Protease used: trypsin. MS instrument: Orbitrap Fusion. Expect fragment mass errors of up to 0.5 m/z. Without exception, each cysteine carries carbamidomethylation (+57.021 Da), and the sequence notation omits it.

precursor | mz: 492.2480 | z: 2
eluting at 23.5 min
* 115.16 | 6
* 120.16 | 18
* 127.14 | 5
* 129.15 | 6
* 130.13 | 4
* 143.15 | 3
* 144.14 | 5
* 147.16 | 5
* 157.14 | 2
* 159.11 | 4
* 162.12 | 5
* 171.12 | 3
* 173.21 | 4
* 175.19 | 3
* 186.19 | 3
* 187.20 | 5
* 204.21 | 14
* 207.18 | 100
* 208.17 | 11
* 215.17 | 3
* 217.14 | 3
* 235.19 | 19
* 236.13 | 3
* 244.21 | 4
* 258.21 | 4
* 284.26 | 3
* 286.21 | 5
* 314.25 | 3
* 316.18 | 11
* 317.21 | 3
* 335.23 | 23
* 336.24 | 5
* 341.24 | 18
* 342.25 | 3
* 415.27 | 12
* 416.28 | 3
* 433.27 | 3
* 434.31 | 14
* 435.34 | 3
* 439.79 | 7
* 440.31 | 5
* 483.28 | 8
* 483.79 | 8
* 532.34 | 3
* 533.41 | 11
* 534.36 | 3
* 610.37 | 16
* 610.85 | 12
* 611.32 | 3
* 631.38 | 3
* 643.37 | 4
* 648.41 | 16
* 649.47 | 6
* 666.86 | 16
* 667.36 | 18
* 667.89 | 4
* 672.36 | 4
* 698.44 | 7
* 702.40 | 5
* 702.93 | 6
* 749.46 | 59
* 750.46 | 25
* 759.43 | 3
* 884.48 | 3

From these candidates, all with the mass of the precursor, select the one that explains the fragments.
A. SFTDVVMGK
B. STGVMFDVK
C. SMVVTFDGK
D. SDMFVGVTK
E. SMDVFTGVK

Answer: A, SFTDVVMGK. Matched ions (b and y): 9 for A, 1 for B, 3 for C, 1 for D and 2 for E.

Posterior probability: 99%
Fragment ions: 120.16 [imm. F], 129.15 [y1-H2O], 147.16 [y1], 186.19 [y2-H2O], 187.20 [y2-NH3], 204.21 [y2], 207.18 [a2], 217.14 [b2-H2O], 235.19 [b2], 335.23 [y3], 336.24 [b3], 433.27 [b4-H2O], 434.31 [y4], 435.34 [y4 iso1], 483.28 [parent-H2O++], 532.34 [b5-H2O], 533.41 [y5], 534.36 [y5 iso1], 648.41 [y6], 749.46 [y7], 750.46 [y7 iso1]